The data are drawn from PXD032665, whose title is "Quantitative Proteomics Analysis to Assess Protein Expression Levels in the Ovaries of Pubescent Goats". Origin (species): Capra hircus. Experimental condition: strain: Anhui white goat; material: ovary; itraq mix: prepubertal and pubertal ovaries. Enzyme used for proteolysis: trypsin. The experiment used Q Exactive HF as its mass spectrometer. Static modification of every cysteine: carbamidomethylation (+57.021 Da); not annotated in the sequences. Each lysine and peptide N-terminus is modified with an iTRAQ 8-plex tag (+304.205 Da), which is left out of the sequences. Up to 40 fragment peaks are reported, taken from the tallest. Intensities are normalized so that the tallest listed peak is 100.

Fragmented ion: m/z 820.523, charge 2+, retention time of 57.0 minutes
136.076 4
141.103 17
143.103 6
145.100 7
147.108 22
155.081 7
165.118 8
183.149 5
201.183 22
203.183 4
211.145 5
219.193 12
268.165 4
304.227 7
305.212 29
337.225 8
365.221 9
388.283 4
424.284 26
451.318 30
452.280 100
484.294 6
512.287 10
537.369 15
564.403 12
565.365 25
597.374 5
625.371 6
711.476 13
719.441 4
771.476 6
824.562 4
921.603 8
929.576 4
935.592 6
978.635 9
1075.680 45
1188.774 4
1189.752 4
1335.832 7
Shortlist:
#1 FLPGPLFLK (confident)
Elemental formula: C68[13C]14H130N16[15N]2O16
Monoisotopic mass: 1639.0323 Da
Bonds covered: 8 of 8
From protein: glutathione transferase (LOC102189813, A0A452FUE4)
Species: Capra hircus
Specificity: one end was not made by the enzyme
Fragment assignments: y1 (451.318), y2 (564.403), y3 (711.476), y4 (824.562), y5 (921.603), y6 (978.635), y7 (1075.680), y8 (1188.774), b1 (452.280), b2 (565.365), b4 (719.441), b6 (929.576), b8 (1189.752), a1 (424.284), a2 (537.369), internal PG (155.081), internal LP-CO (183.149), internal LP (211.145), internal LPG (268.165), internal LPGP (365.221), internal PGPLF (512.287), internal PGPLFL (625.371), tag ion (305.212)